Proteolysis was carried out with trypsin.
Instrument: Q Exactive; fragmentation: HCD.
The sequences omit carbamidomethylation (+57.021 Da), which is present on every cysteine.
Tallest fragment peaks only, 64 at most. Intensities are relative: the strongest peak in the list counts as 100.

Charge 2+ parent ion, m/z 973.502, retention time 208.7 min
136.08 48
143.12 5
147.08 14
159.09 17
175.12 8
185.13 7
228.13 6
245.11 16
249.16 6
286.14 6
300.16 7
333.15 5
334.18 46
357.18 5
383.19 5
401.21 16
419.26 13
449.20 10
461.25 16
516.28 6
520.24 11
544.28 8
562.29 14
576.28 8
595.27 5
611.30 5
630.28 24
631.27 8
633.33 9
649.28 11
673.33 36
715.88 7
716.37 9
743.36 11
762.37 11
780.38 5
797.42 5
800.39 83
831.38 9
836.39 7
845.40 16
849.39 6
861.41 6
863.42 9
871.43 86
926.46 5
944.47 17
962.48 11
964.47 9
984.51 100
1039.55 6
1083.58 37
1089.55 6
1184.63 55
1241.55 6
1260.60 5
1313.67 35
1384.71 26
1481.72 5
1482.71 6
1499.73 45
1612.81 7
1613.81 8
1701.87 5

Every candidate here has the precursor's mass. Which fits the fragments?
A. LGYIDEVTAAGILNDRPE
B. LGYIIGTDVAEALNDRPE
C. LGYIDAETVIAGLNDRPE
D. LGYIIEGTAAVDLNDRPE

C

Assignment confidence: very strong, 99%
Assigned peaks: 245.11 is y(2) | 401.21 is y(3) | 630.28 is y(5) | 743.36 is y(6) | 800.39 is y(7) | 871.43 is y(8) | 984.51 is y(9) | 1083.58 is y(10) | 1184.63 is y(11) | 1313.67 is y(12) | 1384.71 is y(13) | 1499.73 is y(14) | 1612.81 is y(15) | 334.18 is b(3) | 562.29 is b(5) | 633.33 is b(6) | 762.37 is b(7) | 863.42 is b(8) | 962.48 is b(9) | 1701.87 is b(16) | 1481.72 is y(14)-H2O | 1482.71 is y(14)-NH3 | 544.28 is b(5)-H2O | 845.40 is b(8)-H2O | 944.47 is b(9)-H2O | 143.12 is a(2) | 185.13 is int(IA) | 228.13 is int(LN) | 300.16 is int(IDA) | 449.20 is int(GYID) | 136.08 is imm(Y) | 1613.81 is y(15) 13C